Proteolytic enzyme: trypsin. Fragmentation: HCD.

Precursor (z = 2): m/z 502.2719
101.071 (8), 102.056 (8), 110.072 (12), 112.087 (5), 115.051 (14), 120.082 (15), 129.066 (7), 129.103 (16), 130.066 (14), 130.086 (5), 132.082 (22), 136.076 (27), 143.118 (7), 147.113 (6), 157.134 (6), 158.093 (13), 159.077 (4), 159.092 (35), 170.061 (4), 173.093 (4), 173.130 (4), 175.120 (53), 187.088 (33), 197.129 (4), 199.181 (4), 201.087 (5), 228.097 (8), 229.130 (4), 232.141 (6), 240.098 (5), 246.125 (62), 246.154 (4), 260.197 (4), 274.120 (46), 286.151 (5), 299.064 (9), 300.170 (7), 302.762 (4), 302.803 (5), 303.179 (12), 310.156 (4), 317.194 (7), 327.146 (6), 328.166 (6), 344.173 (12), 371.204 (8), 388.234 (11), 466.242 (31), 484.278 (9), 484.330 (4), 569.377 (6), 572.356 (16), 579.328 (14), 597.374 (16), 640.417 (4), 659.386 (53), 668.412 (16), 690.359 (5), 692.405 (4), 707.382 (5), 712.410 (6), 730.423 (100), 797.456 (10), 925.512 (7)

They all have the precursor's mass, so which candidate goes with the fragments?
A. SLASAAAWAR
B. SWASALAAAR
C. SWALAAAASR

B = SWASALAAAR. How many b and y ions does each candidate match? 2 for A, 8 for B and 4 for C.

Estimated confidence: confident, 99%
Labelled peaks: 112.087 = imm. R-NH3 | 158.093 = y1-NH3 | 159.077 = internal AS | 159.092 = imm. W | 175.120 = y1 | 229.130 = y2-NH3 | 246.125 = a2 | 246.154 = y2 | 274.120 = b2 | 300.170 = y3-NH3 | 317.194 = y3 | 327.146 = b3-H2O | 371.204 = y4-NH3 | 388.234 = y4 | 572.356 = y6 | 659.386 = y7 | 712.410 = y8-H2O | 730.423 = y8